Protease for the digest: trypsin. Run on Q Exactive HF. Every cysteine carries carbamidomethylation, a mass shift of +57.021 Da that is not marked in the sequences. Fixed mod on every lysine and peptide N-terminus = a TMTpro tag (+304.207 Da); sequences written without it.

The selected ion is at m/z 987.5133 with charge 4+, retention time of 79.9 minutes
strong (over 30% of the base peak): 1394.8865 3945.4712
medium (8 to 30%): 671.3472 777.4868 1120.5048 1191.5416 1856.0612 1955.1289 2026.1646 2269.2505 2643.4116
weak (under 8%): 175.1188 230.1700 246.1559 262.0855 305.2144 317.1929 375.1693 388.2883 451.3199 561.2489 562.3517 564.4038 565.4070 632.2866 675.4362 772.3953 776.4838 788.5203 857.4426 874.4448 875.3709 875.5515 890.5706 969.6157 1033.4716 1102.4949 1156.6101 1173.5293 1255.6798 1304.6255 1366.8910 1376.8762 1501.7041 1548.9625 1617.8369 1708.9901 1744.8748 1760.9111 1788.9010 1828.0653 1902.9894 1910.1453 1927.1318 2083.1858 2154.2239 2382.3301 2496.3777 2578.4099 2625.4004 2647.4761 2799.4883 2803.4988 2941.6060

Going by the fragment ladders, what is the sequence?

The precursor appears at m/z 987.5133 with charge 4+; its neutral mass is 3946.024 Da.

From the C-terminus, the y series, with water plus one proton (19.018) as its origin:
y1 175.1188: +156.1010 = R
y2 246.1559: +71.0371 = A
y3 317.1929: +71.0370 = A
y ion 671.3472: +354.1543 = an open gap
y ion 772.3953: +101.0481 = T
y ion 1033.4716: +261.0763 = a gap, perhaps C(+57.02) + T, or M(+15.99) + N
y ion 1120.5048: +87.0332 = S
y ion 1191.5416: +71.0368 = A
y ion 1304.6255: +113.0839 = L/I
MH+ minus the last y ion: 2642.41 = an open gap

b ladder from the N-terminus, baseline proton = 1.007:
b ion 562.3517: +561.3444 = a gap, perhaps R + T, after taking off the terminal +304.21
b ion 675.4362: +113.0845 = L/I
b ion 788.5203: +113.0841 = L/I
b ion 875.5515: +87.0312 = S
b ion 1394.8865: +519.3350 = a gap, perhaps K(+304.21) + S
b ion 1548.9625: +154.0760 = a gap, perhaps G + P
b ion 1708.9901: +160.0276 = C(+57.02)
b ion 1856.0612: +147.0711 = F
b ion 1955.1289: +99.0677 = V
b ion 2026.1646: +71.0357 = A
b ion 2083.1858: +57.0212 = G
b ion 2154.2239: +71.0381 = A
b ion 2269.2505: +115.0266 = D
b ion 2382.3301: +113.0796 = L/I
b ion 2496.3777: +114.0476 = N
b ion 2643.4116: +147.0339 = M(+15.99)

Together the steps give [561.3444 Da]LLS[519.3350 Da][154.0760 Da]CFVAGADLNM(ox)LAS[261.0763 Da]T[354.1543 Da]AAR, with each open stretch written as its mass. L stands for leucine or isoleucine, which have the same mass.

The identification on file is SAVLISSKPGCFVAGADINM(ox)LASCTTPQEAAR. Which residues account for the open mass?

561.3444 Da is (tmtpro)-SAV, whose residues add up to 561.345.
519.3350 Da is SK(tmtpro), whose residues add up to 519.334.
154.0760 Da is PG, whose residues add up to 154.074.
261.0763 Da is C(cam)T, whose residues add up to 261.078.
354.1543 Da is PQE, whose residues add up to 354.154.
Its calculated mass is 3946.025 Da, and the precursor gives 3946.024.

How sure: confident, 99%
Ion assignments:
b8 1394.8865
b17 2269.2505
y10 1120.5048
y6 671.3472
b13 1955.1289
y11 1191.5416
b14 2026.1646
b20 2643.4116
b12 1856.0612
b8-H2O 1376.8762
b16 2154.2239
y9 1033.4716
b4 675.4362
y7 772.3953
b15 2083.1858
b18 2382.3301
b5 788.5203
b19 2496.3777
y12 1304.6255
b20-H2O 2625.4004
b3 562.3517
b11 1708.9901
a8 1366.8910
y10-H2O 1102.4949
int. NM(ox) 262.0855
y1 175.1188
y3 317.1929
a12 1828.0653
b6 875.5515
a13 1927.1318
cleaved tag 305.2144
y11-H2O 1173.5293
b10 1548.9625
int. INM(ox) 375.1693
int. PGCFV 561.2489
int. PGCFVA 632.2866
y14-CH4SO 1501.7041
y2 246.1559